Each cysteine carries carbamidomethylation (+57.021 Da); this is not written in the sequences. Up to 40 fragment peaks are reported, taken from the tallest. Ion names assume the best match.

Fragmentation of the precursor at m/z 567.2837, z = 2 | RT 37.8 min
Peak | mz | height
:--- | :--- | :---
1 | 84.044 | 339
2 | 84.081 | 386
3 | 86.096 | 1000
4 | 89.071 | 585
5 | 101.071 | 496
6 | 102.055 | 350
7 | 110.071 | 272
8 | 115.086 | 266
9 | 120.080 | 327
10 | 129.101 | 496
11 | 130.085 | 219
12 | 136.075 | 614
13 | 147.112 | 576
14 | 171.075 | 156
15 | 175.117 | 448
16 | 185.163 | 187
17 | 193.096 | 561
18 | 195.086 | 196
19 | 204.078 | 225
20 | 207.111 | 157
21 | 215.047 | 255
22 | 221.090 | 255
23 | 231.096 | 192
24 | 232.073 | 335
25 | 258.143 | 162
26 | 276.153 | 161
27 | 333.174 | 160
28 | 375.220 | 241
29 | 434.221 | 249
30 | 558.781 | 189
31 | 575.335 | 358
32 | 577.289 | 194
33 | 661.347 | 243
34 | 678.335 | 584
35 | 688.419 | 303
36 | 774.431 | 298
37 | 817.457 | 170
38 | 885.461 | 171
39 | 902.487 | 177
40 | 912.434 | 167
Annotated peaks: 147.112 y1, 333.174 y3, 434.221 y4, 661.347 y6, 774.431 y7, 902.487 y8, 232.073 b2, 129.101 y1-H2O, 130.085 y1-NH3, 885.461 y8-NH3, 204.078 a2, 84.044 imm Q-NH3, 84.081 imm K-NH3, 86.096 imm L/I, 101.071 imm Q
Peptide call: ACQLNLTADK (prob. 99%)
Modifications: only the fixed ones
Formula: C46H80N14O17S
Theoretical neutral mass: 1132.5547 Da
Share of listed intensity explained: 42%
Cleavages seen: 6 of 9
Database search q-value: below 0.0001
Protein match: Fas (tnfrsf6)-associated via death domain (fadd, A0A671UHS6)
Residues: 172-181

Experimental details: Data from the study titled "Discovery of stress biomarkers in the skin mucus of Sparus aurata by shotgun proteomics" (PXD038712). The sample was obtained from Sparus aurata. Conditions of this sample: material: skin mucus; treatment: repeated net-handling. Proteolytic enzyme: trypsin. Data acquired on Q Exactive.